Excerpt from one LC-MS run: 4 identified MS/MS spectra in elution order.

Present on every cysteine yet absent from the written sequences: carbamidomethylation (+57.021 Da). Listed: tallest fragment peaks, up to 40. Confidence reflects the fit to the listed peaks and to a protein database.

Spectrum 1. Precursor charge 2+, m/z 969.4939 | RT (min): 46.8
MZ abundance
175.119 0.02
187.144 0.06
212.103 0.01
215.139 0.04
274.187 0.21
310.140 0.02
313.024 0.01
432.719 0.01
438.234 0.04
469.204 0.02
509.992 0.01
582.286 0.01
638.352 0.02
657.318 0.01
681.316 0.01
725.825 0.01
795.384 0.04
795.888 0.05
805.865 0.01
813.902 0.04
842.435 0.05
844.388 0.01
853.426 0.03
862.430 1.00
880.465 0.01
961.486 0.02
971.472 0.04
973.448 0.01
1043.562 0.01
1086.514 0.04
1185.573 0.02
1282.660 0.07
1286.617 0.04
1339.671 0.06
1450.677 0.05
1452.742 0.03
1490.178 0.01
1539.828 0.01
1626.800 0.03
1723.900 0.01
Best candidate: TIPPDKTVIEYEYDVR - 99%
Peak identities:
862.43 y14++
274.19 y2+
187.14 a2+
813.90 y13++
438.23 int PPDK
1086.51 y8+
215.14 b2+
1286.62 y10+
853.43 y14-H2O++
1626.80 y13+
175.12 y1+
310.14 int PPD
1185.57 y9+
638.35 int PPDKTV
681.32 y5+
844.39 y6+

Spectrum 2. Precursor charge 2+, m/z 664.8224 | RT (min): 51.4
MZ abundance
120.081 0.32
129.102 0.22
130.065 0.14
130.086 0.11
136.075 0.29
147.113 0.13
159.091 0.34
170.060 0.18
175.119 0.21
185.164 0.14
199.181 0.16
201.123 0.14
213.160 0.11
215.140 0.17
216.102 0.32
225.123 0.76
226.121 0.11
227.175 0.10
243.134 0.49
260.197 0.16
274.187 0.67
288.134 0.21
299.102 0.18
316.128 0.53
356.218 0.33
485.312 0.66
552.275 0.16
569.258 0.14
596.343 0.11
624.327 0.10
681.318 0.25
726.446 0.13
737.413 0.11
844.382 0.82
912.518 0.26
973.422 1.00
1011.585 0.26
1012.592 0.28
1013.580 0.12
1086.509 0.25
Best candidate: (+42.01)-TVIEYEYDVR - 99%
Peak identities:
973.42 y7+
844.38 y6+
225.12 b2-H2O+
274.19 y2+
243.13 b2+
356.22 b3+
136.08 Y immonium
1086.51 y8+
681.32 y5+
175.12 y1+
215.14 a2+
552.28 y4+
185.16 int VI-CO
213.16 int VI

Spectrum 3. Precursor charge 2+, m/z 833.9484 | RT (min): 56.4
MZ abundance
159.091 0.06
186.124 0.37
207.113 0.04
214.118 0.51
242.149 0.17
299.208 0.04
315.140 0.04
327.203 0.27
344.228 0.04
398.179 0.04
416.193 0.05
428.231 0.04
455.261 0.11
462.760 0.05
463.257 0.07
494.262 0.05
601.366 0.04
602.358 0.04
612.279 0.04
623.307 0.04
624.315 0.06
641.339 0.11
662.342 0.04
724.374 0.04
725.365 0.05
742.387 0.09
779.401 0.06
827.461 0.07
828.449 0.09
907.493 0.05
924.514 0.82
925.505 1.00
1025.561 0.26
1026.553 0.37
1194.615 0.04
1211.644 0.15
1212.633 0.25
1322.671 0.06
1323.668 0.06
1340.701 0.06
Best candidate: NVLQWTPPEGLQ(+0.98)GVK - 90%
Peak identities:
925.51 y9+
214.12 b2+
1026.55 y10+
186.12 a2+
327.20 b3+
1212.63 y11+
242.15 int LQ
455.26 b4+
641.34 b5+
742.39 b6+
828.45 y8+
463.26 y9++
1323.67 y12-NH3+
1322.67 y12-H2O+
1340.70 y12+
624.32 b5-NH3+
159.09 W immonium
725.37 b6-NH3+
416.19 int QWT
907.49 y9-H2O+
494.26 int PPEGL
602.36 y6+
623.31 int PPEGLQ(+0.98)
724.37 b6-H2O+
299.21 a3+
1194.62 y11-H2O+
662.34 y12-NH3++
428.23 int LQW

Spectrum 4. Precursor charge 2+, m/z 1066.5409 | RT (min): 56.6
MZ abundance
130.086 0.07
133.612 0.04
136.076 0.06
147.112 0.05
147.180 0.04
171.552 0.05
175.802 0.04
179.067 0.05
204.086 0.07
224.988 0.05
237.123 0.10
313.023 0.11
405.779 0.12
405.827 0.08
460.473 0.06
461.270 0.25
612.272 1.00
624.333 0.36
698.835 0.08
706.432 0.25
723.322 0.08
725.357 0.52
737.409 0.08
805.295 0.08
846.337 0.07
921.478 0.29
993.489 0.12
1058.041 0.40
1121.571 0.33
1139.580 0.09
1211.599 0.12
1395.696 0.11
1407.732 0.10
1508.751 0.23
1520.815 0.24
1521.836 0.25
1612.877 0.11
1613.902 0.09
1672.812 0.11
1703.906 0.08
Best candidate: RNPEDLPVSMQQIYSNLK - 90%
Peak identities:
612.27 b5+
725.36 b6+
1058.04 prec-NH3++
624.33 y5+
921.48 b8+
461.27 y4+
1520.82 y13+
1508.75 b13+
993.49 b17++
1211.60 y10+
1407.73 y12+
737.41 y6+
130.09 y1-NH3+
136.08 Y immonium
147.11 y1+

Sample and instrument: The sample analysed here came from Homo sapiens. The sample was digested using trypsin. Note that fragmentation was by HCD.